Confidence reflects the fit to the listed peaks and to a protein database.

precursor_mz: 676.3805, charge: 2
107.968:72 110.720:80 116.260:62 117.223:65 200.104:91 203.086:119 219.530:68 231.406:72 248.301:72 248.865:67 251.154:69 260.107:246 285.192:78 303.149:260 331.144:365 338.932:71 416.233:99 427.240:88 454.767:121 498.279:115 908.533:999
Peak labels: 427.24: y4 | 498.28: y5 | 908.53: y9 | 454.77: y9²⁺ | 203.09: b2 | 260.11: b3 | 331.14: b4 | 303.15: a4 | 200.10: int(AGA)
Call: MAGAIPLVTAGSQK(+8.01)
How sure: 0.90
PTMs: a heavy SILAC label on K14; Monoisotopic mass: 1350.7421 Da; Cleavages seen: 6 of 13; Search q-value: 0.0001; Species: Homo sapiens; Measured neutral mass: 1350.746 Da

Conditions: Sample origin: Homo sapiens. Conditions of this sample: strain: MKN-74; material: cells; health: stomach cancer; fraction: fraction 7. The protein sample was treated with trypsin for digestion. The fragmentation method was HCD, and the measurements were made on Q Exactive.